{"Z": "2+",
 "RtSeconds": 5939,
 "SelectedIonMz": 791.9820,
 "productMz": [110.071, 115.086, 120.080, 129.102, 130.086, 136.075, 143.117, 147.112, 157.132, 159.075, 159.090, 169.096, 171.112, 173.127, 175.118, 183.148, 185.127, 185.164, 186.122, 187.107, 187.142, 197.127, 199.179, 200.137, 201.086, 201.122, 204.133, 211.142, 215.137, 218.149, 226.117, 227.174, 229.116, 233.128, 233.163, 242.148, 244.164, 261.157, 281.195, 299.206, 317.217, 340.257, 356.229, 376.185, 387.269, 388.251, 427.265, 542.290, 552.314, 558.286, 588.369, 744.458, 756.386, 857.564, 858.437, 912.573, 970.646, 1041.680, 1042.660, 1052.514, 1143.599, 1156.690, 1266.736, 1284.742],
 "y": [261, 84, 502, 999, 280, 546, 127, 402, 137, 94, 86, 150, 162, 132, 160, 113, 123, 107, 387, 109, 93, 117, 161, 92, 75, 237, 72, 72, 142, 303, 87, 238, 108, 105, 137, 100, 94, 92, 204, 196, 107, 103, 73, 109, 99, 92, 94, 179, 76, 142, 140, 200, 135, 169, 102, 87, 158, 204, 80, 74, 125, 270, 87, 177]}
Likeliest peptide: GKLGAN(+0.98)AILGVSLAVAK, 99%
PTMs: deamidation on N6; Monoisotopic mass: 1581.9454 Da; Cleavages seen: 11 of 16; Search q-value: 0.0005; Observed mass: 1581.949 Da
Matched peaks:
y1-H2O: 129.10
y1-NH3: 130.09
y1: 147.11
b2-NH3: 169.10
b2: 186.12
y2-H2O: 200.14
y2-NH3: 201.12
y2: 218.15
int LGA: 242.15
b3-H2O: 281.20
b3: 299.21
y3: 317.22
b4: 356.23
y4: 388.25
b5: 427.27
b6: 542.29
y6: 588.37
y8: 744.46
y12: 1156.69
b14: 1266.74
y14: 1284.74

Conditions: The peptides result from digestion with trypsin. The instrument in this experiment was Q Exactive Plus; ions were fragmented by HCD.